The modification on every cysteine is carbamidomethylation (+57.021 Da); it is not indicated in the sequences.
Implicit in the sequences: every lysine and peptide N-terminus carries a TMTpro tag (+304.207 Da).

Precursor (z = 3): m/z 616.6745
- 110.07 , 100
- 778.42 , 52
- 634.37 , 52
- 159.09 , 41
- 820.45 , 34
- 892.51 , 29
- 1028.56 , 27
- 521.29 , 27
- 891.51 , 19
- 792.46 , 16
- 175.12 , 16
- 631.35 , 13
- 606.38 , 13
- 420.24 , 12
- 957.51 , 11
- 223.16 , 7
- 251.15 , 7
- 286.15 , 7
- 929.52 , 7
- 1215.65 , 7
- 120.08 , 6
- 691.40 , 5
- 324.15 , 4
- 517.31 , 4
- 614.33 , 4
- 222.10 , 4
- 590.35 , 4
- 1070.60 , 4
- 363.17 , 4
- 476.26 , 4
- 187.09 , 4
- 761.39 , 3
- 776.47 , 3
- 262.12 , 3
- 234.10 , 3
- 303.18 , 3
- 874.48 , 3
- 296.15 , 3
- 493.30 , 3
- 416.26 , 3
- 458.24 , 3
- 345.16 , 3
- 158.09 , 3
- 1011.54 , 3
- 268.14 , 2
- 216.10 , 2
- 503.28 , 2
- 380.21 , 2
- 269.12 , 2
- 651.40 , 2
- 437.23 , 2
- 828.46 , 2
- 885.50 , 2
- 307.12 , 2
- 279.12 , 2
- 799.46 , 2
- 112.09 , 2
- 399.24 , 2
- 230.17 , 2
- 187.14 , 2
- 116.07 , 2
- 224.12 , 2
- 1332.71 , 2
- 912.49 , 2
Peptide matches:
#1 DTLWHLFNTLQR [99%]
Modifications: only the fixed ones; Chemical formula: C79[13C]7H131N21[15N]2O22; Theoretical neutral mass: 1847.0015 Da; Mass error: +0.1 ppm; Share of listed intensity explained: 85%; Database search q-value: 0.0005; Source protein: Mitochondrial antiviral-signaling protein (MAVS, Q7Z434); Position in protein: 53-64; Taxon: Homo sapiens; Stretches of unproven order: none
Assignments: 110.07 H immonium, 112.09 R-NH3 immonium, 120.08 F immonium, 158.09 y1-NH3, 159.09 W immonium, 175.12 y1, 216.10 internal-NT, 223.16 internal-HL-CO, 251.15 internal-HL, 262.12 internal-FN, 286.15 y2-NH3, 296.15 internal-WH-CO, 303.18 y2, 324.15 internal-WH, 345.16 internal-FNT-H2O, 363.17 internal-FNT, 399.24 y3-NH3, 416.26 y3, 420.24 b1, 437.23 internal-LWH, 493.30 a2, 503.28 b2-H2O, 517.31 y4, 521.29 b2, 606.38 a3, 614.33 y5-NH3, 631.35 y5, 634.37 b3, 761.39 y6-NH3, 778.42 y6, 792.46 a4, 820.45 b4, 828.46 b11-H2O++, 874.48 y7-NH3, 891.51 y7, 929.52 a5, 957.51 b5, 1011.54 y8-NH3, 1028.56 y8, 1070.60 b6

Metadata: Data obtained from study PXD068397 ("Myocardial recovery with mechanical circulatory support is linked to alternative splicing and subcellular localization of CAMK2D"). Sample: Homo sapiens. Peptides were produced with trypsin as the protease. What were the spectra measured on? Q Exactive HF-X. Charge deconvolution was applied to those fragments whose charge was readable.